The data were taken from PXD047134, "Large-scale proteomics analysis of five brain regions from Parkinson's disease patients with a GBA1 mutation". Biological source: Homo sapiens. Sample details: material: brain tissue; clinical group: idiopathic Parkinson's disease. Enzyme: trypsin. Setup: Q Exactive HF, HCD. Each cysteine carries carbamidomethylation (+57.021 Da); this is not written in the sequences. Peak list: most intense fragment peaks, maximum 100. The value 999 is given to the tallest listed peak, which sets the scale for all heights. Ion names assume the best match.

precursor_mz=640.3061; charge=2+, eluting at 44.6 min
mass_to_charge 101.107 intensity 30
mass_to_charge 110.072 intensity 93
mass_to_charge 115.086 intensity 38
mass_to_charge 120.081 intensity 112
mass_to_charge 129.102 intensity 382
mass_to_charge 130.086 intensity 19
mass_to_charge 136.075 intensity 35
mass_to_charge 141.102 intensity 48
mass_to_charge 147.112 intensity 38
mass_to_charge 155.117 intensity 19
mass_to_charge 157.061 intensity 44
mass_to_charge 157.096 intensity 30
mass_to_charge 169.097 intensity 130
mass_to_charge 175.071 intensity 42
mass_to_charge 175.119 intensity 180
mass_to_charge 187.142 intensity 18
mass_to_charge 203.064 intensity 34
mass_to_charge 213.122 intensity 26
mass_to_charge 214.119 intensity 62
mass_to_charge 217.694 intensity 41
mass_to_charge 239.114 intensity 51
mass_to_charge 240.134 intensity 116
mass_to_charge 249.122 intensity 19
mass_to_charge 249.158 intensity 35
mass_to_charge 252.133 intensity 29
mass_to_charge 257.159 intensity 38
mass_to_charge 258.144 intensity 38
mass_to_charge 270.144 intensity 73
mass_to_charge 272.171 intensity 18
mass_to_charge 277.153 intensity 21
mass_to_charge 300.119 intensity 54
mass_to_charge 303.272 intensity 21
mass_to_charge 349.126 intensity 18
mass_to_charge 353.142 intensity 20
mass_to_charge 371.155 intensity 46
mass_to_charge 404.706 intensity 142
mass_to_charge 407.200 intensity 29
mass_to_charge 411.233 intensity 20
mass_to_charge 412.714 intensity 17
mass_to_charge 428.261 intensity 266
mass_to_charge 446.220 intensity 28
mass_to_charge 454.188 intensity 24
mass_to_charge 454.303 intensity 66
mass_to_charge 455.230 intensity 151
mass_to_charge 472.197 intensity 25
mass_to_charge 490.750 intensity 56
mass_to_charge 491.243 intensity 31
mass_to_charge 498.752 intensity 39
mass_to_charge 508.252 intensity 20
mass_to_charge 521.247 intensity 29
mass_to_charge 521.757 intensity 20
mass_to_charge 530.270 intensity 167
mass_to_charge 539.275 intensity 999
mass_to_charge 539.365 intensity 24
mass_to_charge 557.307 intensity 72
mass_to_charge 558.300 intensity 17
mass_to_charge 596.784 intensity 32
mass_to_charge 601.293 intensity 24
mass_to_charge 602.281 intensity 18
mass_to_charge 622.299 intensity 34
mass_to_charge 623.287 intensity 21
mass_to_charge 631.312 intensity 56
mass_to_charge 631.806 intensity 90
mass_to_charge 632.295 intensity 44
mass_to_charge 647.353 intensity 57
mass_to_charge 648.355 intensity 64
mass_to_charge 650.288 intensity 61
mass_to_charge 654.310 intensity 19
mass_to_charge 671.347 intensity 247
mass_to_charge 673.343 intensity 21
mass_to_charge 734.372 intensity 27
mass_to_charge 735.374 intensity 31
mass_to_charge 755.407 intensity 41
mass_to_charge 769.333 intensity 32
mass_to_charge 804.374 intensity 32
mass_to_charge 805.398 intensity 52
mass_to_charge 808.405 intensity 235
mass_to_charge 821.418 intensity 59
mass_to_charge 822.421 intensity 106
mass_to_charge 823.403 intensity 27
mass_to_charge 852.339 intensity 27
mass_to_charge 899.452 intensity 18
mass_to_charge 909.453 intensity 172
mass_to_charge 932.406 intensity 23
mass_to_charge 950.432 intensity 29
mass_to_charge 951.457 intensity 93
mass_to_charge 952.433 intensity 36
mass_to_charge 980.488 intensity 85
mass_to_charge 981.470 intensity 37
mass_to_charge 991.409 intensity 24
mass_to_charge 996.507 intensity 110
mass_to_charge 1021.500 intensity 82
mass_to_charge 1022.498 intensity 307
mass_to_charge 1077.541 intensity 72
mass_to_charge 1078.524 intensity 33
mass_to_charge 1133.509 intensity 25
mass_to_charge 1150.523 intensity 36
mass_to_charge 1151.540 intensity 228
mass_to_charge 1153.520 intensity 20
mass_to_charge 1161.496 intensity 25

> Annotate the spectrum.
175.119 (y(1) +R) | 428.261 (y(4) +PGV) | 557.307 (y(5) +E) | 671.347 (y(6) +N) | 808.405 (y(7) +H) | 404.706 (y(7)(2+)) | 909.453 (y(8) +T) | 455.230 (y(8)(2+)) | 980.488 (y(9) +A) | 490.750 (y(9)(2+)) | 1077.541 (y(10) +P) | 539.275 (y(10)(2+)) | 596.784 (y(11)(2+) +D) | 203.064 (b(2) +SD) | 300.119 (b(3) +P) | 371.155 (b(4) +A) | 257.159 (y(2)-17) | 411.233 (y(4)-17) | 446.220 (y(8)-18(2+)) | 530.270 (y(10)-18(2+)) | 353.142 (b(4)-18) | 454.188 (b(5)-18) | 175.071 (a(2)) | 129.102 (internal-GV-28) | 141.102 (internal-PA-28) | 157.096 (internal-GV) | 169.097 (internal-PA) | 239.114 (internal-TH) | 252.133 (internal-PAT-18) | 270.144 (internal-PAT) | 407.200 (internal-PATH) | 521.247 (internal-PATHN) | 650.288 (internal-PATHNE) | 110.072 (imm(H))

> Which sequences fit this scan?
1. SDPATHNEPGVR, 99%

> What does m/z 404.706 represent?
m/z 404.706 represents y(7)(2+), namely the last 7 residues (HNEPGVR), charge 2+.

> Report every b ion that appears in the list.
b2, b3 and b4.

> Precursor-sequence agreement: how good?
The calculated value is m/z 640.3049, and the resulting error is +1.9 ppm.